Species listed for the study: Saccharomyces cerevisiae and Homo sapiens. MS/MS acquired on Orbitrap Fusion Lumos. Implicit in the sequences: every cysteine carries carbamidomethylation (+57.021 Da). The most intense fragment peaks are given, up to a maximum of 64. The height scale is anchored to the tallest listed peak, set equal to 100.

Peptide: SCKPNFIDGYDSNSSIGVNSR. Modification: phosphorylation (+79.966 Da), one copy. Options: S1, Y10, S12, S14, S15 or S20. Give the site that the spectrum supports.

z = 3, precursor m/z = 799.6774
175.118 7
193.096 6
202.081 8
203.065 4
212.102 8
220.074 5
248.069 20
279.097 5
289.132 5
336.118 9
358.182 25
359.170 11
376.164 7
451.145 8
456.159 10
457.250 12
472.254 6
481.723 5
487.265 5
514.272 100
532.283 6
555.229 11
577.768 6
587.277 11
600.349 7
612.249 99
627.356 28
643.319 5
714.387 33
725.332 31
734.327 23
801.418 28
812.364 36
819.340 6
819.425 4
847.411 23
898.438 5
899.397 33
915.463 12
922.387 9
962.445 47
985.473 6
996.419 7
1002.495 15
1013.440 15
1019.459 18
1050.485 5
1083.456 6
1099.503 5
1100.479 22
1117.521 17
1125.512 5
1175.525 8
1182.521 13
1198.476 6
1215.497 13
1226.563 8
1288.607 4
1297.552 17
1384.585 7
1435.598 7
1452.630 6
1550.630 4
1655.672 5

On the basis of y4 at 555.229, y5 at 612.249 and y6 at 725.332, the site that fits is S20, not S15. y5 at 612.249, y6 at 725.332 and y7 at 812.364: consistent with S20, not with S14. With the modification on S20 there is a fit to y5 at 612.249, y7 at 812.364 and y8 at 899.397; with it on S12 there is not. Site assignment: S20 (SCKPNFIDGYDSNSSIGVNS[Phospho]R).

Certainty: very high
Assigned peaks:
514.272,y5-H3PO4
612.249,y5
962.445,b8
812.364,y7
899.397,y8
714.387,y7-H3PO4
725.332,y6
801.418,y8-H3PO4
627.356,y6-H3PO4
358.182,y3-H3PO4
847.411,b7
734.327,b6
1100.479,y10
248.069,b2
1019.459,b9
1117.521,y11-H3PO4
1297.552,b11
1002.495,y10-H3PO4
1013.440,y9
1215.497,y11
1182.521,b10
457.250,y4-H3PO4
915.463,y9-H3PO4
359.170,int PNF
555.229,y4
587.277,int PNFID
456.159,y3
336.118,int DGY
212.102,int PN
451.145,int DGYD
202.081,int SN
996.419,y9-NH3
175.118,y1
1384.585,b12
376.164,b3
1198.476,y11-NH3
472.254,int PNFI
1452.630,y14-H3PO4
487.265,int KPNF
220.074,a2
289.132,int CK
279.097,int YD
1655.672,b15-NH3
481.723,b8(2+)
819.425,a7
203.065,int DS